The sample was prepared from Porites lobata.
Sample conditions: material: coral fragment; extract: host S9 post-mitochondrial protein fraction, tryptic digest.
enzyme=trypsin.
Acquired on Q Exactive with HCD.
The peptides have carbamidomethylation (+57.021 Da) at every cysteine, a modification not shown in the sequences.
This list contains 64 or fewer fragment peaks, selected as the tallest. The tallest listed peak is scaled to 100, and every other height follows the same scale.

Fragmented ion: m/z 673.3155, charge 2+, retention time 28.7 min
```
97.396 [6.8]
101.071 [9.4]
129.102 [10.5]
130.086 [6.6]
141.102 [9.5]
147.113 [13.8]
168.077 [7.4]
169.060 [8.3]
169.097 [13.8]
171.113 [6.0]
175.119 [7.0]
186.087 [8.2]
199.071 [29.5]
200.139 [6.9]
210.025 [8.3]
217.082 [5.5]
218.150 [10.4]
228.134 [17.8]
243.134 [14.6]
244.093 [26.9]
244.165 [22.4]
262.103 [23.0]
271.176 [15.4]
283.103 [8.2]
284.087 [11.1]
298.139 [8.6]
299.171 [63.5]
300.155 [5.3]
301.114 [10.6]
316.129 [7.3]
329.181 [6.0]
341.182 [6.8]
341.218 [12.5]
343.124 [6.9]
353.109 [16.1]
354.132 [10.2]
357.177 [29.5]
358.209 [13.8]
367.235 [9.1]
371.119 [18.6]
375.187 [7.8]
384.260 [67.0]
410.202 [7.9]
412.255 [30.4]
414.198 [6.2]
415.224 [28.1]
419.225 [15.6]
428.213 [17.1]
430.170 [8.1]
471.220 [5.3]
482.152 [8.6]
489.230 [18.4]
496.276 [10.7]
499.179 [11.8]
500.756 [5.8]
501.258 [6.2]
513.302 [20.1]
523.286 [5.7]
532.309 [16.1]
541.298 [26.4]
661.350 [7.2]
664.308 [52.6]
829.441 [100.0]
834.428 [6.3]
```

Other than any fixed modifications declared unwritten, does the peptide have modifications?
None.

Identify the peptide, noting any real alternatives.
{"QGDSEPAELSNAK": "99%"}

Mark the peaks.
101.071 = a1 | 129.102 = y1-H2O | 130.086 = y1-NH3 | 147.113 = y1 | 168.077 = b2-H2O | 169.060 = b2-NH3 | 186.087 = b2 | 200.139 = y2-H2O | 218.150 = y2 | 283.103 = b3-H2O | 284.087 = b3-NH3 | 298.139 = int EPA | 301.114 = b3 | 371.119 = b4-NH3 | 415.224 = y8++ | 419.225 = y4 | 499.179 = b5-H2O | 532.309 = y5 | 661.350 = y6 | 664.308 = prec-H2O++ | 829.441 = y8

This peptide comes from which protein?
60S ribosomal protein L13 (PLOB_00019287, A0ABN8RER6), residues 136 to 148.

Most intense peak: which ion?
m/z 829.441 = y8; the last 8 residues (PAELSNAK), charge 1+.